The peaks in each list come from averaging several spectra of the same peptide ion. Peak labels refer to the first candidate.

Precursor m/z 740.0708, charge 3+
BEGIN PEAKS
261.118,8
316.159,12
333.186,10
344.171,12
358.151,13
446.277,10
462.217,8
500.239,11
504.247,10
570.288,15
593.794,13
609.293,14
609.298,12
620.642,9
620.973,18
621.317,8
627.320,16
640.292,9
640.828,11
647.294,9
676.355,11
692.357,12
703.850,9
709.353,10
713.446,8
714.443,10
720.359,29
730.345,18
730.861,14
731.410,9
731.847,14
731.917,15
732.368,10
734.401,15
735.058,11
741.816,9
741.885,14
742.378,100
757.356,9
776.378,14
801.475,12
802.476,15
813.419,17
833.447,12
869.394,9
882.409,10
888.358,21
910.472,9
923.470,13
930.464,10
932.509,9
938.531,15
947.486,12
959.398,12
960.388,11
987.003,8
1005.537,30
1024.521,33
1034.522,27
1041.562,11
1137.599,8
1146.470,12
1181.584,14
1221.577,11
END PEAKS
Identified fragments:
  714.443 y6
  801.475 y7
  938.531 y8
  731.410 y13++
  1005.537 y18++
  757.356 b7
  640.828 b12++
  709.353 b13++
  930.464 b17++
  987.003 b18++
  731.917 y13++ isotope
Putative peptide: HAFESGKPEALLHSLQNIVK - 90%
Elemental formula: C100H160N28O29
Calculated monoisotopic mass: 2217.1906 Da
Share of listed intensity explained: 15%

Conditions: Species: Zea mays. Spectra were acquired by CID fragmentation.